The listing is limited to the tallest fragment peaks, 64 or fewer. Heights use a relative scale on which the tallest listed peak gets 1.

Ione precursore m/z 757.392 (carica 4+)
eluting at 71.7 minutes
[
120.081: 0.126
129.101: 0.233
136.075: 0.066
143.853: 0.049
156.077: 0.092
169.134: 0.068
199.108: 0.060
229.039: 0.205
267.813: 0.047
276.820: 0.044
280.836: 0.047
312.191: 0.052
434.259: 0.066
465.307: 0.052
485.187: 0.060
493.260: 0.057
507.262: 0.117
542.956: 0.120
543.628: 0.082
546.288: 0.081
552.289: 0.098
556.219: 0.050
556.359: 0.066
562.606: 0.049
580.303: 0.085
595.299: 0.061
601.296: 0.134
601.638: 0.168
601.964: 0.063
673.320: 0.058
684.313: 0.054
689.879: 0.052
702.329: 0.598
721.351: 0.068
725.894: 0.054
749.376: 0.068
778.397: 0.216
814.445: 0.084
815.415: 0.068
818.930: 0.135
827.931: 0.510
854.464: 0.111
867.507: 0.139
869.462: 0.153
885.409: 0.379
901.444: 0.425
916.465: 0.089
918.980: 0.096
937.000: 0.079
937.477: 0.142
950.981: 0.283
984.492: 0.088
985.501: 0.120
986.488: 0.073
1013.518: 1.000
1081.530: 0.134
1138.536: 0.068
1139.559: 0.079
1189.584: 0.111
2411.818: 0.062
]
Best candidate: KRVATPVDWKDGDSVM[Oxidation]VLPTIPEEEAK
P(correct): 0.90
Competing matches: n/a
PTMs: oxidation on M16
Elemental formula: C133H216N34O44S
Theoretical neutral mass: 3025.5430 Da
Explained intensity: 54%
Backbone bonds with an ion: 10 of 26
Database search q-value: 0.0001
From protein: Peroxiredoxin-6 (PRDX6, P30041)
Species: Homo sapiens
Observed mass: 3025.539 Da
Stretches of unproven order: K1-T5, P6-D8, W9-S14, P22-K27
Annotation:
- 1013.518: y_9
- 702.329: y_6
- 827.931: b_15++
- 901.444: b_16++
- 950.981: b_17++
- 129.101: y_1-H2O
- 778.397: b_14++
- 867.507: b_8
- 818.930: b_15-H2O++
- 601.296: b_16+++
- 507.262: y_9++
- 552.289: b_15+++
- 916.465: y_8
- 815.415: y_7
- 556.359: b_5
- 434.259: b_8++
- 199.108: internal TP
- 485.187: internal PEEE
- 684.313: y_6-H2O
- 312.191: internal LPT

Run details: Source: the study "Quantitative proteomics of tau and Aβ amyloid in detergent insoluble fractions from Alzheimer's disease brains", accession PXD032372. Species sampled: Homo sapiens. The protein sample was treated with Lys-N for digestion. Precursors were fragmented using HCD; instrument: Orbitrap Eclipse.